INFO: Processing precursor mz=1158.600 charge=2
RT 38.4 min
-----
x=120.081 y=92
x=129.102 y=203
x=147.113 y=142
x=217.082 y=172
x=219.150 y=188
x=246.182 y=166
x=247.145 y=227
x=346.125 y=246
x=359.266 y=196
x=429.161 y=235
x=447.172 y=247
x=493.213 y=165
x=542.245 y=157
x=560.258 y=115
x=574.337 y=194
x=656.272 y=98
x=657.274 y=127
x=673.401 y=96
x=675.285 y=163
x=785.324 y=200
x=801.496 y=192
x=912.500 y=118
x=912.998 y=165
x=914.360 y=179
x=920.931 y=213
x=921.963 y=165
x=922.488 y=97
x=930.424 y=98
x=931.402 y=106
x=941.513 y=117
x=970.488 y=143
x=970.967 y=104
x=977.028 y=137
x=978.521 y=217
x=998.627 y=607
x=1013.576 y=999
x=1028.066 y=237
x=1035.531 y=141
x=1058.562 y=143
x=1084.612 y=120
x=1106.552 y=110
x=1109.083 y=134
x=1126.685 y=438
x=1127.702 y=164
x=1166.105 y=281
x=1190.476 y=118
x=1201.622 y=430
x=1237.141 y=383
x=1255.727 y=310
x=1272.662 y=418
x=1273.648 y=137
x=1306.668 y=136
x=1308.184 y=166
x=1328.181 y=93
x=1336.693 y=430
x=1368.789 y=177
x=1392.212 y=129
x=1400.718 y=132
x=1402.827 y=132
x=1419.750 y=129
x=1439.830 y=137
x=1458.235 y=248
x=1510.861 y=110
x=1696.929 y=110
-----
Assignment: FVMDYEEFEKPVTAATVLVK
Probability correct: 99%
Alternatives: none in contention
Calculated mass: 2315.1759 Da; Bonds covered: 10 of 19; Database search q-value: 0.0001; Organism: Methanococcus maripaludis; Measured neutral mass: 2315.185 Da
Ions assigned:
-----
x=120.081 y=92 Imm-F
x=129.102 y=203 y1-H2O
x=147.113 y=142 y1
x=217.082 y=172 ?
x=219.150 y=188 a2
x=246.182 y=166 y2
x=247.145 y=227 b2
x=346.125 y=246 ?
x=359.266 y=196 y3
x=429.161 y=235 ?
x=447.172 y=247 ?
x=493.213 y=165 b4
x=542.245 y=157 ?
x=560.258 y=115 ?
x=574.337 y=194 ?
x=656.272 y=98 b5
x=657.274 y=127 ?
x=673.401 y=96 ?
x=675.285 y=163 ?
x=785.324 y=200 b6
x=801.496 y=192 ?
x=912.500 y=118 y16++
x=912.998 y=165 y16++ iso1
x=914.360 y=179 b7
x=920.931 y=213 b16-H2O++
x=921.963 y=165 ?
x=922.488 y=97 ?
x=930.424 y=98 ?
x=931.402 y=106 ?
x=941.513 y=117 ?
x=970.488 y=143 ?
x=970.967 y=104 ?
x=977.028 y=137 ?
x=978.521 y=217 ?
x=998.627 y=607 y10
x=1013.576 y=999 ?
x=1028.066 y=237 ?
x=1035.531 y=141 y18++
x=1058.562 y=143 ?
x=1084.612 y=120 ?
x=1106.552 y=110 ?
x=1109.083 y=134 ?
x=1126.685 y=438 ?
x=1127.702 y=164 ?
x=1166.105 y=281 ?
x=1190.476 y=118 b9
x=1201.622 y=430 ?
x=1237.141 y=383 ?
x=1255.727 y=310 ?
x=1272.662 y=418 ?
x=1273.648 y=137 ?
x=1306.668 y=136 ?
x=1308.184 y=166 ?
x=1328.181 y=93 ?
x=1336.693 y=430 ?
x=1368.789 y=177 ?
x=1392.212 y=129 ?
x=1400.718 y=132 ?
x=1402.827 y=132 y13
x=1419.750 y=129 ?
x=1439.830 y=137 ?
x=1458.235 y=248 ?
x=1510.861 y=110 ?
x=1696.929 y=110 ?
-----
Likely also present: TDETLDQGAAAANTYANAGEAALEIPDKVATLNR [z=3] - b2 217.082, b3 346.125, b4 447.172, b5 560.258, y5 574.337, y6 673.401, b6 675.285, y7 801.496, b9 931.402, y9 1013.576, y12 1368.789, y13 1439.830, y14 1510.861, y16 1696.929

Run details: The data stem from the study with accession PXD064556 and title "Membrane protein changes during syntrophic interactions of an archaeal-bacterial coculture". Species in the dataset: Nitratidesulfovibrio vulgaris str. Hildenborough and Methanococcus maripaludis S2. Conditions of this sample: treatment: monoculture; material: whole cells; medium: CCMA medium, anaerobic, 37 °C; time: stationary phase. The proteins were cleaved with trypsin. Which instrument and fragmentation? Orbitrap Exploris 480 and HCD.